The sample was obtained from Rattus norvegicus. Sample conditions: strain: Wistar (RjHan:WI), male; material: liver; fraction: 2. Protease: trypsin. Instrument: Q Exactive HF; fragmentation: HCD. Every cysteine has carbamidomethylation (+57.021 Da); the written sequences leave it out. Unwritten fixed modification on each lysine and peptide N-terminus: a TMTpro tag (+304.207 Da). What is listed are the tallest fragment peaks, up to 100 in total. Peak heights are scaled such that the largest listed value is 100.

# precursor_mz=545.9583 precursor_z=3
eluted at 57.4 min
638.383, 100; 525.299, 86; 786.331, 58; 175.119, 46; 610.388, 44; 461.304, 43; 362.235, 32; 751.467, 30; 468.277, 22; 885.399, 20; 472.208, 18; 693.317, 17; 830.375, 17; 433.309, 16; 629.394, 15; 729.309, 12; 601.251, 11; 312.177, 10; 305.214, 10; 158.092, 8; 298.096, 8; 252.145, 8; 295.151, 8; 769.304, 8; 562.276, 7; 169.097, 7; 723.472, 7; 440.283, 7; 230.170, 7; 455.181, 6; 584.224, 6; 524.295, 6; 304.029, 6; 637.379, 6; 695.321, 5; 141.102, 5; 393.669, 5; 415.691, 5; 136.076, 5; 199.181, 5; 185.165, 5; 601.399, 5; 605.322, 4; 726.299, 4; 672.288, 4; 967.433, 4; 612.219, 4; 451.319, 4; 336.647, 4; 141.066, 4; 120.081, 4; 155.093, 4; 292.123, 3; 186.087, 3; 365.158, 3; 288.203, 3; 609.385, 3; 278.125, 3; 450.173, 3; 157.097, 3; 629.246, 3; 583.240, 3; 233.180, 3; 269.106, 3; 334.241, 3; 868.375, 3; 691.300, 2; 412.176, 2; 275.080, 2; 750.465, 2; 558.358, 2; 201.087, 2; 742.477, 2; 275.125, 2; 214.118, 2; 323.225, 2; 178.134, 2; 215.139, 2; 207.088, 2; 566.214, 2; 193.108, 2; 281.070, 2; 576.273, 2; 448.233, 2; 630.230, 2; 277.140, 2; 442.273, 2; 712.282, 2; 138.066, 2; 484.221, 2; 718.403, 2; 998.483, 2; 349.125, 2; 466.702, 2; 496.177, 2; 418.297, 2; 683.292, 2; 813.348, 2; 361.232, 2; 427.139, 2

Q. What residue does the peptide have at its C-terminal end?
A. Arginine (R)

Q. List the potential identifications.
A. YGLLVGGAECHR
Est. probability: 0.99

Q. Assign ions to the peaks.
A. 175.119 is y1; 312.177 is y2; 472.208 is y3; 601.251 is y4; 672.288 is y5; 336.647 is y5^2; 729.309 is y6; 365.158 is y6^2; 786.331 is y7; 393.669 is y7^2; 885.399 is y8; 998.483 is y9; 468.277 is b1; 525.299 is b2; 638.383 is b3; 751.467 is b4; 158.092 is y1-17; 295.151 is y2-17; 455.181 is y3-17; 583.240 is y4-18; 584.224 is y4-17; 292.123 is y4-18^2; 712.282 is y6-17; 769.304 is y7-17; 868.375 is y8-17; 440.283 is a1; 610.388 is a3; 723.472 is a4; 157.097 is internal VG; 186.087 is internal GGA; 201.087 is internal AE; 214.118 is internal VGG; 298.096 is internal CH; 427.139 is internal ECH; 136.076 is imm. Y; 305.214 is whole tag

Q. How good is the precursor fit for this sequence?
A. Theoretical m/z = 545.9581, thus error = +0.4 ppm.

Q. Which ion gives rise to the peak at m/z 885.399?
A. The peak at m/z 885.399 is assigned to y8, which represents the last 8 residues (VGGAECHR), charge 1+.